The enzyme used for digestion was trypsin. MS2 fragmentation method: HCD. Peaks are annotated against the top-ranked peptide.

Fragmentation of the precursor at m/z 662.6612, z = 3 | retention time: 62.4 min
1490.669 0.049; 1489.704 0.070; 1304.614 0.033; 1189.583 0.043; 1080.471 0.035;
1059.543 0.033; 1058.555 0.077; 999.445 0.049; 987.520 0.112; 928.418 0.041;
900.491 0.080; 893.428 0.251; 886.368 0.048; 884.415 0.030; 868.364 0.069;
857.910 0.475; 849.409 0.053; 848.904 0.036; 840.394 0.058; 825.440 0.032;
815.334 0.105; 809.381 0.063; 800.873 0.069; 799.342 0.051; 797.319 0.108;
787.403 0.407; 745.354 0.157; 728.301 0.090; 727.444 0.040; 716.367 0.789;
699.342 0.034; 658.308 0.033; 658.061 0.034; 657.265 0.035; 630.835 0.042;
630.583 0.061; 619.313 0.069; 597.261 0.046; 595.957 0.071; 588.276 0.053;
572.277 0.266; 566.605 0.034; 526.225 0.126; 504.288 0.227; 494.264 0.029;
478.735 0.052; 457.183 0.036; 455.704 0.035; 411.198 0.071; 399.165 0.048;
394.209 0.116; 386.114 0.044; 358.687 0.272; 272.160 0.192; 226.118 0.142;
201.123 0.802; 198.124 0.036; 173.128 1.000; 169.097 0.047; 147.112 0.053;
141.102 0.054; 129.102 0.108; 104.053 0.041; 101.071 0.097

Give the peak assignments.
{"imm Q": 101.071, "imm M": 104.053, "y1-H2O": 129.102, "int. AP-CO": 141.102, "y1": 147.112, "int. AP": 169.097, "a2": 173.128, "int. PQ-CO": 198.124, "b2": 201.123, "int. PQ": 226.118, "b3": 272.160, "y6++": 358.687, "y7++": 394.209, "int. PQGQ": 411.198, "y9++": 494.264, "y4": 504.288, "int. PQGQD": 526.225, "y16+++": 572.277, "y17+++": 595.957, "y5": 619.313, "int. PQGQDM": 657.265, "y6-NH3": 699.342, "y6": 716.367, "y14++": 745.354, "y7": 787.403, "y15-NH3++": 800.873, "y15++": 809.381, "y16-H2O++": 848.904, "y16-H2O++ isotope": 849.409, "y16++": 857.910, "y17++": 893.428, "y8": 900.491, "b9": 928.418, "y9": 987.520, "b10": 999.445, "y10": 1058.555, "y12": 1304.614, "y14": 1489.704}

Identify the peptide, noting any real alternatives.
TVAPQGQDMASIAPDNRSK
Match confidence: 99%